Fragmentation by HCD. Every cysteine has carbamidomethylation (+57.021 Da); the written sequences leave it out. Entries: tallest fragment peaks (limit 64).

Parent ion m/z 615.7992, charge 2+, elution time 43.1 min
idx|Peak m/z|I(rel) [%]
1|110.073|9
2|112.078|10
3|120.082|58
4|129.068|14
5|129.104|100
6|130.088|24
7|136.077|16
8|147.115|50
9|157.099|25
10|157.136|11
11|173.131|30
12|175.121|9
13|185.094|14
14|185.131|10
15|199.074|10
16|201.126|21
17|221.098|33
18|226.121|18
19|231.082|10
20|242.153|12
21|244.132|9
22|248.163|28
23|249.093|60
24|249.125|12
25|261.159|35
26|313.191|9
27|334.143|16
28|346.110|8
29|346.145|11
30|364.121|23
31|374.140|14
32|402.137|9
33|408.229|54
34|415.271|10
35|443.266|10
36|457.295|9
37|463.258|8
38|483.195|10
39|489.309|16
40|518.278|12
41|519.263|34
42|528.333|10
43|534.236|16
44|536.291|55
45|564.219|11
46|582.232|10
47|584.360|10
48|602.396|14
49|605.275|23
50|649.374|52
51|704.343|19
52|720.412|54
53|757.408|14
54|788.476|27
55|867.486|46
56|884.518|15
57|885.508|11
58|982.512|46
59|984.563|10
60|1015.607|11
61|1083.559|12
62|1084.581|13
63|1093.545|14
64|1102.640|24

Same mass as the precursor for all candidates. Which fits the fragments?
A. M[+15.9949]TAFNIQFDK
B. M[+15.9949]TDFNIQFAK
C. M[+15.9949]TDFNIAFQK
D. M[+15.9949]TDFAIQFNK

Choose D, M[+15.9949]TDFAIQFNK.

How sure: 99%
Annotated peaks: imm(F) 120.082 | y1-H2O 129.104 | y1-NH3 130.088 | y1 147.115 | int. AI-CO 157.136 | b2-CH4SO 185.094 | int. AI 185.131 | a2 221.098 | b2-H2O 231.082 | int. IQ 242.153 | y2-NH3 244.132 | b2 249.093 | y2 261.159 | int. AIQ 313.191 | int. DFA 334.143 | b3-H2O 346.110 | b3 364.121 | y3 408.229 | y4-H2O 518.278 | y4-NH3 519.263 | y4 536.291 | b5-H2O 564.219 | b5 582.232 | y5 649.374 | y6 720.412 | y7 867.486 | y8 982.512 | y9 1083.559